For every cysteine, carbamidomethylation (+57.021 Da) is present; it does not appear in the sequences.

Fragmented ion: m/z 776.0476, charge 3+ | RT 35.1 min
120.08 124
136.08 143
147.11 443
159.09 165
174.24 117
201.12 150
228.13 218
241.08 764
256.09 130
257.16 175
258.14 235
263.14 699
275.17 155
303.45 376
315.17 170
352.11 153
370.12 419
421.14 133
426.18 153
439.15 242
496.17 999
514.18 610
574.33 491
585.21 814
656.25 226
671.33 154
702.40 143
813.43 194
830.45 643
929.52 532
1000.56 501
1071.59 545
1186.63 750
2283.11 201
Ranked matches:
#1 (pyro)-QEESGAAASLNVDAAVQQWLQK | 99%
Modifications: cyclisation to pyroglutamate on the N-terminus | Formula: C100H156N28O36 | Precursor error: -1.2 ppm | Protein: Chitotriosidase-1 (CHIT1, Q13231) | Stretches of unproven order: Q1-E2, S4-G5, A8-V12, W19-L20
Peak assignments:
y1: 147.11
Imm-W: 159.09
SL internal: 201.12
LN internal: 228.13
b2: 241.08
y2-H2O: 257.16
y2-NH3: 258.14
y2: 275.17
SLN internal: 315.17
b3-H2O: 352.11
b3: 370.12
b4-H2O: 439.15
b5-H2O: 496.17
b5: 514.18
y4: 574.33
b6: 585.21
b7: 656.25
y5: 702.40
y6-NH3: 813.43
y6: 830.45
y7: 929.52
y8: 1000.56
y9: 1071.59
y10: 1186.63

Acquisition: This sample is of Homo sapiens origin. Sample details: material: sputum. The proteins were cleaved with trypsin. Mass spectrometer: Q Exactive HF.